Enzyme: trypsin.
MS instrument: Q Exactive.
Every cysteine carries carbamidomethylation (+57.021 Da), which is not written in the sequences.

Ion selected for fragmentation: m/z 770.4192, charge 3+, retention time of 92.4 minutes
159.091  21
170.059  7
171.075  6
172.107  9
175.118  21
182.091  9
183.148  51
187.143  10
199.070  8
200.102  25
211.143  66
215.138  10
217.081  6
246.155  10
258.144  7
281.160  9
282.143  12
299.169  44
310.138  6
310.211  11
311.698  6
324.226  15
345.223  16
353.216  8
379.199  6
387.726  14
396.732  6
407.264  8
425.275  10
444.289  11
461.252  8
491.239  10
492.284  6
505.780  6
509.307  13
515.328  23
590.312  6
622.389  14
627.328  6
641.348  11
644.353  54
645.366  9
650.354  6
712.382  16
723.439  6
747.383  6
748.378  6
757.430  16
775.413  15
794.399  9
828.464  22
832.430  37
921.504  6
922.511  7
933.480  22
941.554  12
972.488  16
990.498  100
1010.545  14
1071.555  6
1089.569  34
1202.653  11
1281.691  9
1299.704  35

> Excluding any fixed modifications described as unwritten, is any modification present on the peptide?
No, none to report.

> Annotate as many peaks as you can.
- 990.498: y10
- 211.143: internal PL
- 183.148: internal PL-CO
- 299.169: b3
- 832.430: y8
- 1299.704: y13
- 1089.569: y11
- 200.102: b2
- 515.328: y5
- 933.480: y9
- 175.118: y1
- 972.488: y10-H2O
- 345.223: y3
- 324.226: internal PLI
- 775.413: y7
- 622.389: b6
- 1010.545: b10
- 509.307: b5
- 282.143: b3-NH3
- 641.348: y13-H2O^2+
- 1202.653: y12
- 310.211: internal VPL
- 444.289: y4
- 187.143: internal IT-CO
- 425.275: internal PLIT
- 215.138: internal IT
- 246.155: y2
- 172.107: a2
- 1281.691: y13-H2O
- 281.160: b3-H2O
- 182.091: b2-H2O
- 199.070: internal SE-H2O
- 258.144: internal VGT
- 379.199: b4-NH3
- 921.504: b9-H2O
- 723.439: b7
- 1071.555: y11-H2O
- 650.354: y13^2+
- 492.284: b5-NH3
- 217.081: internal SE

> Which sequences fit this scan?
QAVPLITSEAPLVGTGMEAVVAR - 0.99

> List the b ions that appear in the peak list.
b2, b3, b5, b6, b7 and b10.